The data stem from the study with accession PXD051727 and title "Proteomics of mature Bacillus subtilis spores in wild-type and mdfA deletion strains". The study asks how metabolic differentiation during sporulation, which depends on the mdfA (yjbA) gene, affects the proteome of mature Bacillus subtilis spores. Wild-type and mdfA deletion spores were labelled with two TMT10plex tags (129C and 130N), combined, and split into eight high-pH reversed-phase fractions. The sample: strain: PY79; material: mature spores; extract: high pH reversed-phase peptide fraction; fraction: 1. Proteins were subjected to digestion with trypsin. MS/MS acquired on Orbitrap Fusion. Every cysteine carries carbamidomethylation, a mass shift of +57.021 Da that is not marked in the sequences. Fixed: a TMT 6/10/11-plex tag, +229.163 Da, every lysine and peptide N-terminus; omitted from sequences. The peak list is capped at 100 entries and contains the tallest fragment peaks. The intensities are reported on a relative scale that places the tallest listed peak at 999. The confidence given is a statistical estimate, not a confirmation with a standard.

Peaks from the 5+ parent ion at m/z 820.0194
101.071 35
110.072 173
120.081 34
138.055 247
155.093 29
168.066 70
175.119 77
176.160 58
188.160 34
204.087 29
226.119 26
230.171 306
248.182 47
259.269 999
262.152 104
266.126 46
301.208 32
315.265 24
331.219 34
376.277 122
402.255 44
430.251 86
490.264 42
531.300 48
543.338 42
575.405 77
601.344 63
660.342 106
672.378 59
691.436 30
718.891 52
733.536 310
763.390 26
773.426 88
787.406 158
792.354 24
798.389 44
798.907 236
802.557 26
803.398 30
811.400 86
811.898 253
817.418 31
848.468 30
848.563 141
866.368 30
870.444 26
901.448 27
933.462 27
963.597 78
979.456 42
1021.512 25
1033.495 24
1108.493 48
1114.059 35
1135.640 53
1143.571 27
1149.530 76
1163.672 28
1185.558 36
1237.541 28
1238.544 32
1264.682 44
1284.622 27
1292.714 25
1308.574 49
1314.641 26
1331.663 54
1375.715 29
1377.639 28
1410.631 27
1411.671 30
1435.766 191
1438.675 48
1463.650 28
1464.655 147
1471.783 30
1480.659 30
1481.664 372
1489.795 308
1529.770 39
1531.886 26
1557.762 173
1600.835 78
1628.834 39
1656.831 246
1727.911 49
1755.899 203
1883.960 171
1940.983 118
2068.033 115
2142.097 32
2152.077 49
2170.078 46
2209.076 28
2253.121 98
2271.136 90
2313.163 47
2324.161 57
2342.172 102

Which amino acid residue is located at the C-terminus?
Lysine (K)

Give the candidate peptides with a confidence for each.
  AEIEN[Deamidated]NLEREEVVQGQTTAHQPQEGDDN[Deamidated]KK: very high

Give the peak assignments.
[(101.071, "imm Q"), (110.072, "imm H"), (230.171, "tag ion"), (301.208, "b1"), (376.277, "y1"), (402.255, "a2"), (430.251, "b2"), (531.300, "y5-NH3^2"), (543.338, "b3"), (672.378, "b4"), (733.536, "y2"), (787.406, "b5"), (848.563, "y3"), (901.448, "b6"), (963.597, "y4"), (1135.640, "y6"), (1143.571, "b8"), (1264.682, "y7"), (1375.715, "y8-NH3"), (1471.783, "y9-H2O"), (1489.795, "y9"), (1529.770, "a11"), (1557.762, "b11"), (1600.835, "y10-NH3"), (1628.834, "a12"), (1656.831, "b12"), (1727.911, "a13"), (1755.899, "b13"), (1883.960, "b14"), (1940.983, "b15"), (2142.097, "a17"), (2152.077, "b17-H2O"), (2170.078, "b17"), (2253.121, "b18-H2O"), (2271.136, "b18"), (2324.161, "b19-H2O"), (2342.172, "b19")]